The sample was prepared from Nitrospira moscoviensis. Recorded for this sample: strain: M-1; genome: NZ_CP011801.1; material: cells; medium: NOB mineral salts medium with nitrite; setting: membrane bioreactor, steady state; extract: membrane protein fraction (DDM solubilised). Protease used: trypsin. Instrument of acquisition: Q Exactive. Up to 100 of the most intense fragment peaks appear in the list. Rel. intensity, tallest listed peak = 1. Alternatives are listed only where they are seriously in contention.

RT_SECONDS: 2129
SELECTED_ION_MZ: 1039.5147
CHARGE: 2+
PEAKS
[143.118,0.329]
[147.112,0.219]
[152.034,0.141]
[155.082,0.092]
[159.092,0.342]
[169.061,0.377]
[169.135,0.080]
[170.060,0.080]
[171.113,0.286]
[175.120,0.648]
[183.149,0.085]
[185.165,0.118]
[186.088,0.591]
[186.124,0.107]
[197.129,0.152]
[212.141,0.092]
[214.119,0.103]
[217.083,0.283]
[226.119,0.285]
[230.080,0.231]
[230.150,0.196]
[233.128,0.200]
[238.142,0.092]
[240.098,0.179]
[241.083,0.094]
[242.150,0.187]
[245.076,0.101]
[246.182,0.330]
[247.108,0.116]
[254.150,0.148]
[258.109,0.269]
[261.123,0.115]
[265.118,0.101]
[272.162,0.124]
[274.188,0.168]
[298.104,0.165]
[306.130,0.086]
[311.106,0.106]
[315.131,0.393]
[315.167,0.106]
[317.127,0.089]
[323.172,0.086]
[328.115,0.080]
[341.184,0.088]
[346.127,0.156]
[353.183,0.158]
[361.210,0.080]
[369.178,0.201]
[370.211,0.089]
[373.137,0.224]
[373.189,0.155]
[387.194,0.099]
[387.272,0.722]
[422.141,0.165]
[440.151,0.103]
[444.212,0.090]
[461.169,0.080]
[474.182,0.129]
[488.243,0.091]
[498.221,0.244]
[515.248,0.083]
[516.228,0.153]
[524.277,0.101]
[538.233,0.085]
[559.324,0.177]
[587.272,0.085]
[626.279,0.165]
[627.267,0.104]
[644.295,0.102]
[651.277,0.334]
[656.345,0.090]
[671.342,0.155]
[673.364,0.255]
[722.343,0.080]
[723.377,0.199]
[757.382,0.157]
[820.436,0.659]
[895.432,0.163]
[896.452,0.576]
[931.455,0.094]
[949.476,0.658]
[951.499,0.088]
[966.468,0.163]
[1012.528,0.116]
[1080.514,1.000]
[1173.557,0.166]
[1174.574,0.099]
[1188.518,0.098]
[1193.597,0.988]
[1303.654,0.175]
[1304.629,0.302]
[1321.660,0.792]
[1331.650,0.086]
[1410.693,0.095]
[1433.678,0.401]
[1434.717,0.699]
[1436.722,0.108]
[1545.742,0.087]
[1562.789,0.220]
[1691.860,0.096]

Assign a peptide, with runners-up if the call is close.
GLTDEQLQLMEFNGDIVR - almost certain

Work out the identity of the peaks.
1080.514 is y9; 1193.597 is y10; 1321.660 is y11; 387.272 is y3; 1434.717 is y12; 820.436 is y7; 949.476 is y8; 175.120 is y1; 143.118 is a2; 1304.629 is y11-NH3; 171.113 is b2; 217.083 is internal-TD; 258.109 is internal-EQ; 673.364 is y6; 498.221 is b5-H2O; 373.137 is internal-DEQ; 1562.789 is y13; 369.178 is b4-H2O; 242.150 is internal-QL; 240.098 is internal-EQ-H2O; 559.324 is y5; 1303.654 is y11-H2O; 274.188 is y2; 626.279 is b6-H2O; 895.432 is y15-NH3++; 757.382 is b7; 346.127 is internal-TDE; 373.189 is internal-QLM; 516.228 is b5; 254.150 is b3-H2O; 474.182 is internal-TDEQ; 272.162 is b3; 627.267 is b6-NH3; 644.295 is b6; 245.076 is internal-DE; 387.194 is b4; 1691.860 is y14; 931.455 is y8-H2O; 656.345 is y6-NH3; 370.211 is internal-QLQ; 328.115 is internal-TDE-H2O

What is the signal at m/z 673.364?
It is y6 at m/z 673.364: the last 6 residues (NGDIVR), charge 1+.